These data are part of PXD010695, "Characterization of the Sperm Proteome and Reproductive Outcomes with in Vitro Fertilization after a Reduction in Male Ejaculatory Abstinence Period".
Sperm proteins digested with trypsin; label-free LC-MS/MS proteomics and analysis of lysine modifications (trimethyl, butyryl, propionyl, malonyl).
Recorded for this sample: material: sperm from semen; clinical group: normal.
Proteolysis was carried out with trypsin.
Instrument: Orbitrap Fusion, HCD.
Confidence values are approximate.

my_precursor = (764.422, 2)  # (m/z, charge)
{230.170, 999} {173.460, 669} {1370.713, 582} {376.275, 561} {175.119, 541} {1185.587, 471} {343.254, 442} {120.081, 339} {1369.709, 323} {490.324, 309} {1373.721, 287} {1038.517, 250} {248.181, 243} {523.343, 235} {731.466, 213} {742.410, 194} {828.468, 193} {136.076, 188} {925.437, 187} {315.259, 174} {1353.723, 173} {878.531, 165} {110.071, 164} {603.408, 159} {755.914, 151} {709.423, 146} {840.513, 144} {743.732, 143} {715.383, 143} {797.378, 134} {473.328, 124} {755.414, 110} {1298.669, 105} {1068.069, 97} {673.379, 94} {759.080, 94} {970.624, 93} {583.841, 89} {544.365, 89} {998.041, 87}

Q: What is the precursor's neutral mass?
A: 1526.829 Da, where the mass equals 2 times (m/z − 1.00728).

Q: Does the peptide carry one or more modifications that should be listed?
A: Yes, report a TMT 6/10/11-plex tag on the N-terminus.

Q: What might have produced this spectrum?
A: (+229.16)-LFLQFTTGTDR
Conf.: 0.99
Not ruled out: nothing close

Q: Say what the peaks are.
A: 175.119 -> y1+; 797.378 -> y7+; 925.437 -> y8+; 1038.517 -> y9+; 1185.587 -> y10+; 343.254 -> b1+; 490.324 -> b2+; 603.408 -> b3+; 731.466 -> b4+; 878.531 -> b5+; 1353.723 -> b10+; 315.259 -> a1+; 755.414 -> prec-H2O++; 755.914 -> prec-NH3++; 120.081 -> F immonium; 230.170 -> cleaved tag

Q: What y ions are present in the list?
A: y1, y7, y8, y9 and y10.

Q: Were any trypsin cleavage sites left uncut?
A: No.

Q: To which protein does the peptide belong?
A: Ubiquitin-protein ligase E3A (UBE3A, Q05086), residues 804 to 814.